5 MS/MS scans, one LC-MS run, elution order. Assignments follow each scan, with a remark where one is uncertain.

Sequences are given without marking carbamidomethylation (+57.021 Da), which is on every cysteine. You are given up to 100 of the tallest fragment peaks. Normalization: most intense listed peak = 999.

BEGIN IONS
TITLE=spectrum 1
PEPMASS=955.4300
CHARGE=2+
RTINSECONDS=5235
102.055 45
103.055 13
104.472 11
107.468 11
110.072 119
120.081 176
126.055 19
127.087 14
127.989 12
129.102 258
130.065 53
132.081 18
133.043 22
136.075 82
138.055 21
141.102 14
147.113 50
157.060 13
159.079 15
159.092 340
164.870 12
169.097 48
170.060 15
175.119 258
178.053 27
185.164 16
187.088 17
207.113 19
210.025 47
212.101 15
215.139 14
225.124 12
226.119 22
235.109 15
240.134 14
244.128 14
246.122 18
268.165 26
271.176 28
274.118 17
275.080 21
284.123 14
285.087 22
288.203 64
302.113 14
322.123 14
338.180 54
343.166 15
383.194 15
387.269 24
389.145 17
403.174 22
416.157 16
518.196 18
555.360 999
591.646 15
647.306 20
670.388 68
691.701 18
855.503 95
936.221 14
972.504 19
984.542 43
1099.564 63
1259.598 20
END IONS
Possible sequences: {"FSWDNCDEGKDPAVIR selected as M+1": "strong"}
PTMs: only the fixed ones
Molecular formula: C82H121N23O28S
From protein: Ganglioside GM2 activator (GM2A, P17900)
Precursor neutral mass: 1908.845 Da (M+1 peak)
Order not shown by the fragments: F1-S2, W3-N5, G9-K10, P12-A13
Explained peaks: 175.119: y1 | 288.203: y2 | 387.269: y3 | 555.360: y5 | 670.388: y6 | 855.503: y8 | 984.542: y9 | 1099.564: y10 | 1259.598: y11 | 235.109: b2 | 271.176: y2-17 | 403.174: b3-18 | 518.196: b4-18 | 207.113: a2 | 141.102: internal PA-28 | 169.097: internal PA | 244.128: internal KD | 246.122: internal SW-28 | 268.165: internal PAV | 274.118: internal SW | 275.080: internal NC | 284.123: internal DPA | 302.113: internal WD | 383.194: internal DPAV | 389.145: internal SWD | 416.157: internal WDN | 102.055: immonium E | 120.081: immonium F | 133.043: immonium C(cam) | 159.092: immonium W

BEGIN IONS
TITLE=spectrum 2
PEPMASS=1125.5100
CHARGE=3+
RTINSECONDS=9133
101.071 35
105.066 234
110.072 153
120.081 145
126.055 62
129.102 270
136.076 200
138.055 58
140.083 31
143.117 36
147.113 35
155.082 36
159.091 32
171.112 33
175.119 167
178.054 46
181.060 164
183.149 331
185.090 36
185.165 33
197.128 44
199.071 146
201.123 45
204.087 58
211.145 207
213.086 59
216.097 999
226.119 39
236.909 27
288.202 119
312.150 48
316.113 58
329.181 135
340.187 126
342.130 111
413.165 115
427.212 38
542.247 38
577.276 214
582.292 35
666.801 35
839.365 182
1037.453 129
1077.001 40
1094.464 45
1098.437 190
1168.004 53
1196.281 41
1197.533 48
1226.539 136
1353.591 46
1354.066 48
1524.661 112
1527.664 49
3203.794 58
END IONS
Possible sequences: {"SQLPLESDAVECLNYQHYKGSDFDCELR selected as M+1": "moderate", "SQLPLESDAVECLNYQ(deam)HYKGSDFDCELR": "very weak", "SQLPLESDAVECLN(deam)YQHYKGSDFDCELR": "very weak"}
From protein: Heterogeneous nuclear ribonucleoprotein K (HNRNPK, P61978)
Precursor neutral mass: 3373.508 Da (M+1 peak)
Explained peaks, taking the likeliest candidate: 175.119: y1 | 288.202: y2 | 577.276: y4 | 839.365: y6 | 1098.437: y9 | 1226.539: y10 | 1353.591: y22^2 | 216.097: b2 | 329.181: b3 | 1094.464: y17-17^2 | 199.071: b2-17 | 312.150: b3-17 | 143.117: internal AV-28 | 171.112: internal AV | 183.149: internal LP-28 | 211.145: internal LP | 340.187: internal PLE | 542.247: internal PLESD | 101.071: immonium Q | 110.072: immonium H | 120.081: immonium F | 136.076: immonium Y

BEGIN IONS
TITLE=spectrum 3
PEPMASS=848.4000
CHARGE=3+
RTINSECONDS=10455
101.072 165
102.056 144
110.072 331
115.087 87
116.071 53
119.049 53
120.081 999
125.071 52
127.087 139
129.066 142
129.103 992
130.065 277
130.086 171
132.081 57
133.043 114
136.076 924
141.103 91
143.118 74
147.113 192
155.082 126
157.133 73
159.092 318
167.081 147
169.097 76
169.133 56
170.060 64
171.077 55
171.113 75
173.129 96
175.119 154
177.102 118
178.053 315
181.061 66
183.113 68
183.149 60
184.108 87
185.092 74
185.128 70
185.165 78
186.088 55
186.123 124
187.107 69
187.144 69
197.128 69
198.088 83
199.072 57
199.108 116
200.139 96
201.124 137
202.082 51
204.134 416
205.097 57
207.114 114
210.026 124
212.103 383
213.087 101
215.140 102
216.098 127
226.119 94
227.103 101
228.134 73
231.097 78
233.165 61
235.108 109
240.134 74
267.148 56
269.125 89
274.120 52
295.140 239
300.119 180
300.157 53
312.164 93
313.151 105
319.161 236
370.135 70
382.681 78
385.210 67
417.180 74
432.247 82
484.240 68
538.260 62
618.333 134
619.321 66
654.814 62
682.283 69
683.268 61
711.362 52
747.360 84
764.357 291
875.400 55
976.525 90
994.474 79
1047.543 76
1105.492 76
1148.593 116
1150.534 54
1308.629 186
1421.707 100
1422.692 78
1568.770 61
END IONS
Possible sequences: {"AGPNTN(deam)GSQFFICTAKTEWLDGK": "moderate", "AGPN(deam)TNGSQFFICTAKTEWLDGK": "very weak"}
Same sequence; the site is what is uncertain.
Precursor neutral mass: 2542.178 Da
Explained peaks, taking the likeliest candidate: 147.113: y1 | 204.134: y2 | 319.161: y3 | 432.247: y4 | 618.333: y5 | 747.360: y6 | 976.525: y8 | 1047.543: y9 | 1148.593: y10 | 1308.629: y11 | 654.814: y11^2 | 1421.707: y12 | 711.362: y12^2 | 1568.770: y13 | 994.474: y17^2 | 129.066: b2 | 226.119: b3 | 129.103: y1-18 | 130.086: y1-17 | 186.123: y2-18 | 187.107: y2-17 | 1150.534: y20-18^2 | 682.283: b8-18 | 683.268: b8-17 | 101.072: a2 | 269.125: internal GPN | 295.140: internal PNT-18 | 313.151: internal PNT | 417.180: internal TEW | 102.056: immonium E | 120.081: immonium F | 133.043: immonium C(cam) | 159.092: immonium W

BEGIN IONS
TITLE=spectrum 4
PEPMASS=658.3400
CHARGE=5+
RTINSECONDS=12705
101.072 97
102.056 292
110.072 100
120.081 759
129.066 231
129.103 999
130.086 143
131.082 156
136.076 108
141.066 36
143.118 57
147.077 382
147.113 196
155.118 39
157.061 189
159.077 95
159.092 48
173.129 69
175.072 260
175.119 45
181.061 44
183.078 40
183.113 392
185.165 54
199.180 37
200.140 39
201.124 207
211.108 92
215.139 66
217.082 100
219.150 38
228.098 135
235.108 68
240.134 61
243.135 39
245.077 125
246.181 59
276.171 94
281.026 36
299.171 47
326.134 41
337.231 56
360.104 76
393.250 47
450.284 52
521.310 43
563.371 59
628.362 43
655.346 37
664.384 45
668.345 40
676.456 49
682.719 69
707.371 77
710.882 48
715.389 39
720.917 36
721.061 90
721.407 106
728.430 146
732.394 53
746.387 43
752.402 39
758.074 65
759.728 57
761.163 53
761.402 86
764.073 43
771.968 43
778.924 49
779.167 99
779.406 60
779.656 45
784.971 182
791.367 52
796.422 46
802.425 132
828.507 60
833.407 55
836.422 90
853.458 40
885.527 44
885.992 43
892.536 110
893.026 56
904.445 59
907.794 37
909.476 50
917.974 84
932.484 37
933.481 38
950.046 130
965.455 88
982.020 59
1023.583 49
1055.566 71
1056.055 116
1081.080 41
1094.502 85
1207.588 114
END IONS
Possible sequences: {"SSASDGFKAN(deam)LVFKEIEKKLEEEGEQFVK": "strong"}
PTMs: deamidation on N10
Molecular formula: C147H231N35O50
From protein: Sterol carrier protein 2 (SCP2, P22307)
Precursor neutral mass: 3286.664 Da
Order not shown by the fragments: A3-V12, I16-E17, G24-E25
Explained peaks: 147.113: y1 | 246.181: y2 | 393.250: y3 | 521.310: y4 | 707.371: y6 | 836.422: y7 | 965.455: y8 | 1094.502: y9 | 1207.588: y10 | 668.345: y11^2 | 732.394: y12^2 | 853.458: y14^2 | 917.974: y15^2 | 982.020: y16^2 | 1055.566: y17^2 | 175.072: b2 | 129.103: y1-18 | 130.086: y1-17 | 909.476: y15-17^2 | 157.061: b2-18 | 228.098: b3-18 | 904.445: b17-17^2 | 147.077: a2 | 101.072: immonium Q | 102.056: immonium E | 120.081: immonium F

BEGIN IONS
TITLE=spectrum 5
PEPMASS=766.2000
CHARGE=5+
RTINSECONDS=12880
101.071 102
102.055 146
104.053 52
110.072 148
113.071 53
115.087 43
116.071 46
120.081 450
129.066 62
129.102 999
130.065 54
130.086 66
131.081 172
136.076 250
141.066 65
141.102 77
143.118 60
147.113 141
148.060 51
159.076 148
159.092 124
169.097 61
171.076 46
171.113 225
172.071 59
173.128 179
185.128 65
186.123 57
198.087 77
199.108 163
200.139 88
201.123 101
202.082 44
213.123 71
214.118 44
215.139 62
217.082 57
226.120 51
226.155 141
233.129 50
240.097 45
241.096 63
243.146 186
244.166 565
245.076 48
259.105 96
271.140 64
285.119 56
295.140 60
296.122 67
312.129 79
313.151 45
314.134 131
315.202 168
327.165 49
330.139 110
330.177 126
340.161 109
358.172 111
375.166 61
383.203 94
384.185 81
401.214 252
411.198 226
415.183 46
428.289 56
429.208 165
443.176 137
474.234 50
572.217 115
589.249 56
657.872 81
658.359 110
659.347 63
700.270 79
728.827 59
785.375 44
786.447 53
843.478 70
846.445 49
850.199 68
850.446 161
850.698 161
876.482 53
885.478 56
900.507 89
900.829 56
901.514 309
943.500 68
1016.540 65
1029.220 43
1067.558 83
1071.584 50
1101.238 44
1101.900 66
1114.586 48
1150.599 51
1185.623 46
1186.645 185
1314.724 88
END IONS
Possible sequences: {"ASGGGVPTDEEQATGLEREIMLAAKKGLDPYNVLAPK selected as M+1": "strong"}
PTMs: none
Molecular formula: C166H273N45O56S
From protein: Cytochrome c oxidase subunit 5B, mitochondrial (COX5B, P10606)
Precursor neutral mass: 3825.964 Da (M+1 peak)
Order not shown by the fragments: A1-S2, P7-A13, T14-K25, G27-L28, P30-V33
Explained peaks: 147.113: y1 | 244.166: y2 | 315.202: y3 | 428.289: y4 | 901.514: y8 | 1016.540: y9 | 1186.645: y11 | 657.872: y12^2 | 876.482: y24^3 | 159.076: b2 | 330.139: b5 | 429.208: b6 | 129.102: y1-18 | 130.086: y1-17 | 226.155: y2-18 | 141.066: b2-18 | 198.087: b3-18 | 312.129: b5-18 | 411.198: b6-18 | 131.081: a2 | 401.214: a6 | 172.071: internal GGG | 202.082: internal SGG | 214.118: internal GGV | 259.105: internal SGGG | 271.140: internal GGGV | 296.122: internal PTD-18 | 314.134: internal PTD | 358.172: internal QATG | 375.166: internal PYN | 443.176: internal PTDE | 474.234: internal PYNV | 572.217: internal PTDEE | 658.359: internal PYNVLA | 101.071: immonium Q | 102.055: immonium E | 104.053: immonium M | 136.076: immonium Y

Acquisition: Species sampled: Homo sapiens. Fragmentation | HCD.